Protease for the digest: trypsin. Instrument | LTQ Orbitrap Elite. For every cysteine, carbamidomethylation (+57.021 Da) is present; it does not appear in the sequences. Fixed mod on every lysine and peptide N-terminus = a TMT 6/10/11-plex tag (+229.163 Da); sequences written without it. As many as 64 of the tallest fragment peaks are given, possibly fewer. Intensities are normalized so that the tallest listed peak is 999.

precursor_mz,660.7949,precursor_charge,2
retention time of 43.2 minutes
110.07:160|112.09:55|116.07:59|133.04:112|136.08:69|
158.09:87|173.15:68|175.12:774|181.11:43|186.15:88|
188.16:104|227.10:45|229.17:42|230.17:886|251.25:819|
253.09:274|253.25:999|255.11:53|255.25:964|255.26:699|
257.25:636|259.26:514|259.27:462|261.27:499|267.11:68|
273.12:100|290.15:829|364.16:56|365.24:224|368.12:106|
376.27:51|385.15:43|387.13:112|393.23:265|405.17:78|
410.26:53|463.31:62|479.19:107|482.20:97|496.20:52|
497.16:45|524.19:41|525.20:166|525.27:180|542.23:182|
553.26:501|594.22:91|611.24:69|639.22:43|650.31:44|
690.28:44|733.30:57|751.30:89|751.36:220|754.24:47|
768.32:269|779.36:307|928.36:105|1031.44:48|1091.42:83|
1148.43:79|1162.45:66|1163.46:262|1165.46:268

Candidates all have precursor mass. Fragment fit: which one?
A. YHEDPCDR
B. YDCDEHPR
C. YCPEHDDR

Best fit: C
b and y ions matched: 5 for A, 4 for B and 11 for C.

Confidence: near certain, 99%
Annotated peaks: 112.09 Imm-R-NH3, 133.04 Imm-C(cam), 136.08 Imm-Y, 158.09 y1-NH3, 175.12 y1, 230.17 whole tag, 273.12 y2-NH3, 290.15 y2, 364.16 PEH internal, 365.24 a1, 368.12 HDD internal, 387.13 CPE internal, 393.23 b1, 405.17 y3, 479.19 PEHD internal, 497.16 EHDD internal, 524.19 CPEH internal, 525.20 y4-NH3, 525.27 a2, 542.23 y4, 553.26 b2, 594.22 PEHDD internal, 650.31 b3, 751.30 y6-NH3, 751.36 a4, 768.32 y6, 779.36 b4, 928.36 y7, 1031.44 b6